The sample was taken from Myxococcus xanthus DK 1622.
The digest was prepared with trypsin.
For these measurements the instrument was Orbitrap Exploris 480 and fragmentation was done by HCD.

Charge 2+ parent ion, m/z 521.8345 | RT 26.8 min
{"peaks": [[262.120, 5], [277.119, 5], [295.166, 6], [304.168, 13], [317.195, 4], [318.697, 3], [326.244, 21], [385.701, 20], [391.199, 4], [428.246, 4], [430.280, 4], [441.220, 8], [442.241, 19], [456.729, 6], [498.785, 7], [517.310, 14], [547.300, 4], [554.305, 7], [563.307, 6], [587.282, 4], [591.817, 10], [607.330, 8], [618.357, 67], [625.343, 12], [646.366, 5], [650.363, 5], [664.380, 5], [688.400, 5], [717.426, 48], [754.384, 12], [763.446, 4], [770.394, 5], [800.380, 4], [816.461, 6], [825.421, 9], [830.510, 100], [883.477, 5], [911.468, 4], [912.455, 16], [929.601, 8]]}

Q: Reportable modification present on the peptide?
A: No modification to report.

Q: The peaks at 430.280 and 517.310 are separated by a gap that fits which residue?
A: gap=87.030; residue=serine (S); residue mass=87.032

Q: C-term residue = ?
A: Arginine, R.

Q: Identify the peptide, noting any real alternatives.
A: IVLVTSLAAR (confidence 99%)

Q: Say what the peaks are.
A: 830.51 is y8; 618.36 is y6; 717.43 is y7; 326.24 is b3; 517.31 is y5; 430.28 is y4; 317.20 is y3
Another precursor seems to contribute: IGAVHSVVFGGFSAEALHER [z=4] - 441.22 is y3; 554.31 is y4; 625.34 is y5; 664.38 is b7; 754.38 is y6; 763.45 is b8; 825.42 is y7; 912.46 is y8